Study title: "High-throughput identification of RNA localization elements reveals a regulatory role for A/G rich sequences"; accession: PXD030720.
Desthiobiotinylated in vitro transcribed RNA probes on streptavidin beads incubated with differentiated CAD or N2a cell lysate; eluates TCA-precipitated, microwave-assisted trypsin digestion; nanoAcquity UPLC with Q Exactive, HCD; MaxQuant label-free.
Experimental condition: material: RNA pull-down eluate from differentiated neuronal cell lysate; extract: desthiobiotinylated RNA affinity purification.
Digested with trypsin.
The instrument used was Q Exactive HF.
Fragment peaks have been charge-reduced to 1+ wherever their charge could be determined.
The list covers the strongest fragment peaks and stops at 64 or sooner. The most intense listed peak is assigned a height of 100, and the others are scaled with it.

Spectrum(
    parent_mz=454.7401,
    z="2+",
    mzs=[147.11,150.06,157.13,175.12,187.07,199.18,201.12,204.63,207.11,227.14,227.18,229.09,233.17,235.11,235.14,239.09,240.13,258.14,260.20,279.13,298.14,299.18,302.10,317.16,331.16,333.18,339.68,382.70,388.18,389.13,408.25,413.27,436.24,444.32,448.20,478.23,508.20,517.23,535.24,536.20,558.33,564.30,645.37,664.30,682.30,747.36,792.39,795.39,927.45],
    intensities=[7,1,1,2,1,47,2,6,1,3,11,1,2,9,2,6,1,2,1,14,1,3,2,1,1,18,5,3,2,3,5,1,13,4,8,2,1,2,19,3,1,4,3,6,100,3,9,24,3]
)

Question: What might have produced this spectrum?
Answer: LLFSDGEK
ID confidence: 99%

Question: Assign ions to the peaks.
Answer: {"y1+": 147.11, "int(GE)": 187.07, "a2+": 199.18, "int(FS-CO)": 207.11, "b2+": 227.18, "int(FS)": 235.11, "y2-H2O+": 258.14, "int(DGE)": 302.10, "y3+": 333.18, "int(SDGE)": 389.13, "y4+": 448.20, "y5-H2O+": 517.23, "y5+": 535.24, "y6-H2O+": 664.30, "y6+": 682.30, "y7+": 795.39}

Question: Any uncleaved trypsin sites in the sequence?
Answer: Count: 0.

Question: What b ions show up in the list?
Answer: b2.